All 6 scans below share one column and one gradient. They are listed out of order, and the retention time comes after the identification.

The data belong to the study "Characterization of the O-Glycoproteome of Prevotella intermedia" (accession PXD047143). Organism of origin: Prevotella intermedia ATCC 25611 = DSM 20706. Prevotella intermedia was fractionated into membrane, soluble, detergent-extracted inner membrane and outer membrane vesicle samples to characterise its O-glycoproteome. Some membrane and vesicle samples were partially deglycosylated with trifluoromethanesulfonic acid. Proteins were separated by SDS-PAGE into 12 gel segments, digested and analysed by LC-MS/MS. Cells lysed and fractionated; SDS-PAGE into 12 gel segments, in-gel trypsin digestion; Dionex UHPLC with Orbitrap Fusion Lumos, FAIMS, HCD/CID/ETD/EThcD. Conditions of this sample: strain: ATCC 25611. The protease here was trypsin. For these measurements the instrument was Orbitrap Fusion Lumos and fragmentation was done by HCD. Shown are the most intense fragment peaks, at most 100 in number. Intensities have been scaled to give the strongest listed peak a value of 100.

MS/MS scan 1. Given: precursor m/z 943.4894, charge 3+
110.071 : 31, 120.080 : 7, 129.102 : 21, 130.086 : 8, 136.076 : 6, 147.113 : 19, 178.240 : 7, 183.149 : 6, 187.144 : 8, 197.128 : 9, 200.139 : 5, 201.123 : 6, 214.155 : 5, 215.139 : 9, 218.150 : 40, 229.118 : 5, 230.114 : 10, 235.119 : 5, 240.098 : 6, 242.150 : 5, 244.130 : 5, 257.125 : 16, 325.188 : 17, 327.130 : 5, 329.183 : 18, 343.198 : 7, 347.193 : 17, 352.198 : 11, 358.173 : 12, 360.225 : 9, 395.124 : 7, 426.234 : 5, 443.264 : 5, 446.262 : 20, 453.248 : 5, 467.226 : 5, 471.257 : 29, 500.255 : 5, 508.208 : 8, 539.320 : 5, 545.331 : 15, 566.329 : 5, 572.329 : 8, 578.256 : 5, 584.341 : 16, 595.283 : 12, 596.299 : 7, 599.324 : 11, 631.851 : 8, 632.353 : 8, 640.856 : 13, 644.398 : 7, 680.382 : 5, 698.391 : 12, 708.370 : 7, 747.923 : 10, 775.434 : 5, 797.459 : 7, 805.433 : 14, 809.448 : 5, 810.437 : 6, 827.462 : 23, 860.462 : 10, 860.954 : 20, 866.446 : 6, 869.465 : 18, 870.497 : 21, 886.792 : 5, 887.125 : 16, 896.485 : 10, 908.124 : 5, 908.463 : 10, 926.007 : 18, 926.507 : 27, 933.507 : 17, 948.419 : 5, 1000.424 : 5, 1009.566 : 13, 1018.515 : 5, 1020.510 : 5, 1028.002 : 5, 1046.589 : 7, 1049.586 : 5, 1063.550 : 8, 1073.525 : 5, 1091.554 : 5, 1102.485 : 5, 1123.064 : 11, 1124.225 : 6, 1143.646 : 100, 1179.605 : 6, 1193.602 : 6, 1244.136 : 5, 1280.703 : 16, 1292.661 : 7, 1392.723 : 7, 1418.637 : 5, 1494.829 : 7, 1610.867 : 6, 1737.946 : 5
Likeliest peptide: LTQQIKDC[+47.9847]IQDTLHPLGTMVVVEAK
Confidence in the match: strong
Other candidates: none
Peak labels: 147.113 y1; 218.150 y2; 347.193 y3; 446.262 y4; 545.331 y5; 644.398 y6; 775.434 y7; 933.507 y9; 1046.589 y10; 1143.646 y11; 572.329 y11(2+); 1280.703 y12; 640.856 y12(2+); 1494.829 y14; 747.923 y14(2+); 805.433 y15(2+); 869.465 y16(2+); 926.007 y17(2+); 1123.064 y20(2+); 1179.605 y21(2+); 215.139 b2; 343.198 b3; 471.257 b4; 584.341 b5; 827.462 b7; 129.102 y1-H2O; 130.086 y1-NH3; 200.139 y2-H2O; 201.123 y2-NH3; 329.183 y3-H2O; 631.851 y12-H2O(2+); 860.462 y16-H2O(2+); 860.954 y16-NH3(2+); 197.128 b2-H2O; 325.188 b3-H2O; 453.248 b4-H2O; 566.329 b5-H2O; 809.448 b7-H2O; 810.437 b7-NH3; 1073.525 b9-H2O; 1418.637 b12-NH3; 1018.515 b18-H2O(2+); 187.144 a2; 443.264 a4; 214.155 int QI-CO; 229.118 int VE; 230.114 int TQ; 235.119 int HP; 242.150 int QI; 244.130 int KD; 257.125 int QQ; 352.198 int TLH; 358.173 int TQQ; 395.124 int KDC[+47.9847]; 467.226 int DTLH; 500.255 int PLGTM; 508.208 int IKDC[+47.9847]; 599.324 int PLGTMV; 110.071 Imm-H; 632.353 y12-H2O(2+) iso1; 926.507 y17(2+) iso1
Eluted at 45.1 min

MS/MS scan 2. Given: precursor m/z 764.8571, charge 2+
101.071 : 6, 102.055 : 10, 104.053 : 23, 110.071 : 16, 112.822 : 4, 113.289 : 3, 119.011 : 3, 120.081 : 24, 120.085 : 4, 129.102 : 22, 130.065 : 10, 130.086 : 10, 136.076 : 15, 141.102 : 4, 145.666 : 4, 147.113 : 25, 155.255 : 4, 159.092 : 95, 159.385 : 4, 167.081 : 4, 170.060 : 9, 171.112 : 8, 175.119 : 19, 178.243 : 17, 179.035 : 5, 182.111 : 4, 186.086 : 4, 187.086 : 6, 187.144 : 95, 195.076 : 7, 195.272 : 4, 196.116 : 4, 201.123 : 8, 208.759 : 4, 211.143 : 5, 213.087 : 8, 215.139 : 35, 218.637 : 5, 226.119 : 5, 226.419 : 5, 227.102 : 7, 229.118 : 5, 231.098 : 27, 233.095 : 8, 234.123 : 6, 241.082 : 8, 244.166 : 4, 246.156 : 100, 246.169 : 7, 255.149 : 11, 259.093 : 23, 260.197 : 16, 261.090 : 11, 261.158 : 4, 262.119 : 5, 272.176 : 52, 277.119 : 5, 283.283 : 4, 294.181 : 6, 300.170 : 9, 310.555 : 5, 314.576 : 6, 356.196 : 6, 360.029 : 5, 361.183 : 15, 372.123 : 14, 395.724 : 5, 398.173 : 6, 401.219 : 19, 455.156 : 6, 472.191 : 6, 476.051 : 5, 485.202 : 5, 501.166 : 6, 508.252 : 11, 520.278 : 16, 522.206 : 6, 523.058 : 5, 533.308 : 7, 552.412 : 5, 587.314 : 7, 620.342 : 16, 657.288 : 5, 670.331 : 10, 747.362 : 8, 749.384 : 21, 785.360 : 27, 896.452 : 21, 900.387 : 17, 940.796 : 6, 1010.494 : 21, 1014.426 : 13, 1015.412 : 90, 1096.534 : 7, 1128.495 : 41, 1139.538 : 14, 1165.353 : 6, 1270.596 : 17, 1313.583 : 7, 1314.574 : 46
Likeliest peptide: TIWIDDNYFN[+0.9840]AR
Confidence in the match: very strong
Other candidates: none
Peak labels: 175.119 y1; 246.156 y2; 361.183 y3; 508.252 y4; 785.360 y6; 900.387 y7; 1015.412 y8; 1128.495 y9; 1314.574 y10; 215.139 b2; 401.219 b3; 187.144 a2; 201.123 int ID-CO; 229.118 int ID; 272.176 int IW-CO; 300.170 int IW; 120.081 Imm-F; 136.076 Imm-Y; 159.092 Imm-W
Eluted at 46.6 min

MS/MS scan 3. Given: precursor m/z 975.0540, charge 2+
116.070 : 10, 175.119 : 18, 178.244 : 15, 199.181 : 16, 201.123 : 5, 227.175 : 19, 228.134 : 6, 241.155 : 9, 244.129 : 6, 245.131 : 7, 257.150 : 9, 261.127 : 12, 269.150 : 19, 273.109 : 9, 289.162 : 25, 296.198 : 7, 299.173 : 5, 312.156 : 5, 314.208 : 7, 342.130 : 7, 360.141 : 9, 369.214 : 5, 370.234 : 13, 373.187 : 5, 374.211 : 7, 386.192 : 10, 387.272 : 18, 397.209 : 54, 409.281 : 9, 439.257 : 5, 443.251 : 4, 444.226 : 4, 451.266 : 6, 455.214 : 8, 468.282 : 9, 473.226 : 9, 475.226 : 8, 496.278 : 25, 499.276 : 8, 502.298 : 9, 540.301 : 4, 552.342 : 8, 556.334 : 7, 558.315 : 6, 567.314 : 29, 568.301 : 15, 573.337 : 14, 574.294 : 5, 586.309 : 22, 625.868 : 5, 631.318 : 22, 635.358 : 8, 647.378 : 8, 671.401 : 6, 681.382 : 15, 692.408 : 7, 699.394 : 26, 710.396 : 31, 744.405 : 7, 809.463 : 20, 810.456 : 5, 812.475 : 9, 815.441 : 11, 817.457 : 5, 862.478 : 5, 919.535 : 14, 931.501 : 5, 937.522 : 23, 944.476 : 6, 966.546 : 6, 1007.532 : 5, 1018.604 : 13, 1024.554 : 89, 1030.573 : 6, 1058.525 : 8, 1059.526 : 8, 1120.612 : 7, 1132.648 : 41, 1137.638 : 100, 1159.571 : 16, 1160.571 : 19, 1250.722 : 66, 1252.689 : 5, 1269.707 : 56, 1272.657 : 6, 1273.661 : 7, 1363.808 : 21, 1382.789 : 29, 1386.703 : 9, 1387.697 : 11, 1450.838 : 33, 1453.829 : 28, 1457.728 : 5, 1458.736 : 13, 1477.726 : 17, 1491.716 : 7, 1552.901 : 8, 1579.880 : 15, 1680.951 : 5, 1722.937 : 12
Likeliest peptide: ILE[+14.0157]ESLIISQVHADLVR
Confidence in the match: strong
Other candidates: none
Peak labels: 175.119 y1; 387.272 y3; 502.298 y4; 573.337 y5; 710.396 y6; 809.463 y7; 937.522 y8; 1024.554 y9; 1137.638 y10; 1250.722 y11; 625.868 y11(2+); 1363.808 y12; 1450.838 y13; 1579.880 y14; 1722.937 y15; 227.175 b2; 370.234 b3; 499.276 b4; 586.309 b5; 699.394 b6; 812.475 b7; 1007.532 y9-NH3; 1120.612 y10-NH3; 568.301 b5-H2O; 681.382 b6-H2O; 199.181 a2; 558.315 a5; 671.401 a6; 966.546 precursor-NH3(2+); 201.123 int SL; 228.134 int QV; 257.150 int LE[+14.0157]; 273.109 int E[+14.0157]E; 296.198 int SLI-H2O; 314.208 int SLI; 342.130 int E[+14.0157]ES-H2O; 360.141 int E[+14.0157]ES; 386.192 int LE[+14.0157]E; 443.251 int ESLI; 473.226 int LE[+14.0157]ES
Eluted at 48.4 min

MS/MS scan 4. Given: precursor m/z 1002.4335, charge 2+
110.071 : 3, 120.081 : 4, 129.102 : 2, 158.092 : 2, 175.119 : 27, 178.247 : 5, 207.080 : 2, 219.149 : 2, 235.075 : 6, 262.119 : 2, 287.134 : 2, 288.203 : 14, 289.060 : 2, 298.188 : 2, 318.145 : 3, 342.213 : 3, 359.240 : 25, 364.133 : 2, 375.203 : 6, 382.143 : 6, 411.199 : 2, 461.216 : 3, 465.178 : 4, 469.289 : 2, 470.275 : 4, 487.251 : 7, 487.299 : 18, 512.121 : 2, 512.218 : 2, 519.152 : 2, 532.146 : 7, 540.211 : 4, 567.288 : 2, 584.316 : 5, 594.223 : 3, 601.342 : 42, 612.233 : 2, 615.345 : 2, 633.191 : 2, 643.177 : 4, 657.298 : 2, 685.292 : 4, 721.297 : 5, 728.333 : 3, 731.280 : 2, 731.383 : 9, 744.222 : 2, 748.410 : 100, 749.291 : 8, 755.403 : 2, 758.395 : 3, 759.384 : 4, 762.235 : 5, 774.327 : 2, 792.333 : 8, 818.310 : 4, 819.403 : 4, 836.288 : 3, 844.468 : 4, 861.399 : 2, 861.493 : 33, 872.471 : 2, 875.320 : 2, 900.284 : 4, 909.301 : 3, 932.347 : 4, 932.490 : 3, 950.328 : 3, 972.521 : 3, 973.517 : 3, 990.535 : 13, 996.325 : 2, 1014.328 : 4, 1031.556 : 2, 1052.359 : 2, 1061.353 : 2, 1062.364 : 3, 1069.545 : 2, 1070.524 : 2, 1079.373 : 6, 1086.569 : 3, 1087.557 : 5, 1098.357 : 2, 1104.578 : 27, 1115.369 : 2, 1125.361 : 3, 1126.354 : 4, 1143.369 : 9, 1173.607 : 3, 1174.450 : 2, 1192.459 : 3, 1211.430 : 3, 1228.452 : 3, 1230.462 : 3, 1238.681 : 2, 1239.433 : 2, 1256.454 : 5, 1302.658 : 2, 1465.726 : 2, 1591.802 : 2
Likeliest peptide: M[+15.9949]SFTEHC[+47.9847]NEIFNQAIR
Confidence in the match: strong
Other candidates: none
Peak labels: 175.119 y1; 288.203 y2; 359.240 y3; 487.299 y4; 601.342 y5; 748.410 y6; 861.493 y7; 990.535 y8; 1104.578 y9; 235.075 b2; 382.143 b3; 612.233 b5; 749.291 b6; 900.284 b7; 1014.328 b8; 1143.369 b9; 1256.454 b10; 158.092 y1-NH3; 342.213 y3-NH3; 469.289 y4-H2O; 470.275 y4-NH3; 584.316 y5-NH3; 731.383 y6-NH3; 844.468 y7-NH3; 972.521 y8-H2O; 973.517 y8-NH3; 1086.569 y9-H2O; 1087.557 y9-NH3; 318.145 b3-CH4SO; 364.133 b3-H2O; 465.178 b4-H2O; 594.223 b5-H2O; 685.292 b6-CH4SO; 731.280 b6-H2O; 836.288 b7-CH4SO; 950.328 b8-CH4SO; 996.325 b8-H2O; 1079.373 b9-CH4SO; 1125.361 b9-H2O; 1126.354 b9-NH3; 1192.459 b10-CH4SO; 1239.433 b10-NH3; 207.080 a2; 721.297 a6; 1115.369 a9; 1228.452 a10; 262.119 int FN; 289.060 int HC[+47.9847]; 375.203 int IFN; 461.216 int FNQA; 519.152 int TEHC[+47.9847]; 532.146 int EHC[+47.9847]N; 110.071 Imm-H; 120.081 Imm-F
Eluted at 38.2 min

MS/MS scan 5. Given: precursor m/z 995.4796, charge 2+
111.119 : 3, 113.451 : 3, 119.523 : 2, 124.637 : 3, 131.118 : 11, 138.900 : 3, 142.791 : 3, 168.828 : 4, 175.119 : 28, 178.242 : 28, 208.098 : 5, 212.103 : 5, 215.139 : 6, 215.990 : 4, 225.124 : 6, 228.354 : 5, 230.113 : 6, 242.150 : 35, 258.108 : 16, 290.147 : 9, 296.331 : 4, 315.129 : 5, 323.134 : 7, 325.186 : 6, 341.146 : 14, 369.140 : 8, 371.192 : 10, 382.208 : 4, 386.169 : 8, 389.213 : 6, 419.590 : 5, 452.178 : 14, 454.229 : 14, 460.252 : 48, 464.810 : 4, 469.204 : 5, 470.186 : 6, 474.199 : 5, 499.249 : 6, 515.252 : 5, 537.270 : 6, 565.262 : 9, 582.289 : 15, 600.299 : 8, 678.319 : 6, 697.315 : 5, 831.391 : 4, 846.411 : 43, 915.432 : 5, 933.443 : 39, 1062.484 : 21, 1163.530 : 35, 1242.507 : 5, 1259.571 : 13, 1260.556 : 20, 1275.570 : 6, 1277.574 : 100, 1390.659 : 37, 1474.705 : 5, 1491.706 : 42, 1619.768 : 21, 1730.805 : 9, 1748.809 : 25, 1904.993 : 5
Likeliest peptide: IQEGATINTESPAW[+31.9898]AVDR
Confidence in the match: strong
Other candidates: none
Peak labels: 175.119 y1; 290.147 y2; 389.213 y3; 460.252 y4; 678.319 y5; 846.411 y7; 933.443 y8; 1062.484 y9; 1163.530 y10; 1277.574 y11; 1390.659 y12; 1491.706 y13; 1619.768 y15; 1748.809 y16; 242.150 b2; 371.192 b3; 499.249 b5; 600.299 b6; 915.432 y8-H2O; 1259.571 y11-H2O; 1260.556 y11-NH3; 1730.805 y16-H2O; 225.124 b2-NH3; 582.289 b6-H2O; 212.103 int GAT-H2O; 215.139 int TI; 230.113 int GAT; 258.108 int QE; 315.129 int QEG; 386.169 int QEGA; 474.199 int SPAW[+31.9898]
Eluted at 33.4 min

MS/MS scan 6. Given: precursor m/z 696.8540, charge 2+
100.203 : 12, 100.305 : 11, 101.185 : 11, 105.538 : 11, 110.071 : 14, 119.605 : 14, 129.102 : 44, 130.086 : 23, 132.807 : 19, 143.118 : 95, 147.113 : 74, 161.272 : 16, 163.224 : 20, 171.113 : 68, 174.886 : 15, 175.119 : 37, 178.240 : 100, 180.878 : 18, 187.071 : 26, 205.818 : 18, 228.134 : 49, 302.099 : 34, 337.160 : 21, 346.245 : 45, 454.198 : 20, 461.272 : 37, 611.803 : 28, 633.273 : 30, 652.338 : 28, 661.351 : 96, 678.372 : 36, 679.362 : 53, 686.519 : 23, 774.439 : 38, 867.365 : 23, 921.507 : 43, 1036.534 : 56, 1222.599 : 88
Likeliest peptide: AVGEDFLAEN[+0.9840]AKK
Confidence in the match: very strong
Other candidates: none
Peak labels: 147.113 y1; 346.245 y3; 461.272 y4; 661.351 y6; 774.439 y7; 921.507 y8; 1036.534 y9; 1222.599 y11; 611.803 y11(2+); 171.113 b2; 228.134 b3; 129.102 y1-H2O; 130.086 y1-NH3; 652.338 y12-H2O(2+); 454.198 b5-H2O; 143.118 a2; 187.071 int GE; 302.099 int GED
Eluted at 28.9 min